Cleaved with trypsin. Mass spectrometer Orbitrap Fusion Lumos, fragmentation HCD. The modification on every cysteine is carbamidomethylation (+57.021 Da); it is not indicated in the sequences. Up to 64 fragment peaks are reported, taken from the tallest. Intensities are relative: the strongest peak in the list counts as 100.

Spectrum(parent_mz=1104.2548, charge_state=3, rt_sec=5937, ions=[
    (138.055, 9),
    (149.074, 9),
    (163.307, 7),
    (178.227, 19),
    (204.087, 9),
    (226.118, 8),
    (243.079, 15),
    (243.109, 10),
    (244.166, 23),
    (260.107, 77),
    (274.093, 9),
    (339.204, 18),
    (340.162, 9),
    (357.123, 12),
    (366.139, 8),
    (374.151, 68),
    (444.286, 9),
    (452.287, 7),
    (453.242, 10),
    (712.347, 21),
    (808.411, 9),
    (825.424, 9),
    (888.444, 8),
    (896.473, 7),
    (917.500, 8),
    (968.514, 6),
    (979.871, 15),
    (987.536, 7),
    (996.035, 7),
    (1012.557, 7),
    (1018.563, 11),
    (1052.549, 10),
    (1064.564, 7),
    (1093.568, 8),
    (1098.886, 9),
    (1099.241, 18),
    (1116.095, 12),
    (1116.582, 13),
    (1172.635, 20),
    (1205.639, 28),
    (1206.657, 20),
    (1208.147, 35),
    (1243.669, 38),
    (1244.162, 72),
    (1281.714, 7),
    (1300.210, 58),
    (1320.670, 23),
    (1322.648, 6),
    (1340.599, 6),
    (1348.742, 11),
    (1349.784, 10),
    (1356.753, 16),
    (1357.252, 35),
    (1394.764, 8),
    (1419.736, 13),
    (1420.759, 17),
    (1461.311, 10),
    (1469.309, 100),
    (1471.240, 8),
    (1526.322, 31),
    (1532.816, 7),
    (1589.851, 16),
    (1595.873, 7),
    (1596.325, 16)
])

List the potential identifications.
MQNPQILAALQERLDGLVDTPTGYIESLPK
Certainty: very strong, 99%
Could also be: nothing close

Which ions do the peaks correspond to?
244.166	y2
444.286	y4
1205.639	y11
1320.670	y12
1419.736	y13
1532.816	y14
1589.851	y15
987.536	y18²⁺
1116.095	y20²⁺
1172.635	y21²⁺
1208.147	y22²⁺
1243.669	y23²⁺
1300.210	y24²⁺
1356.753	y25²⁺
1420.759	y26²⁺
1469.309	y27²⁺
979.871	y27³⁺
1526.322	y28²⁺
260.107	b2
374.151	b3
712.347	b6
825.424	b7
896.473	b8
996.035	b18²⁺
243.079	b2-NH3
357.123	b3-NH3
808.411	b7-NH3
226.118	internal PQ
243.109	internal QN
339.204	internal PQI
340.162	internal QNP
452.287	internal PQIL
1244.162	y23²⁺ isotope
1357.252	y25²⁺ isotope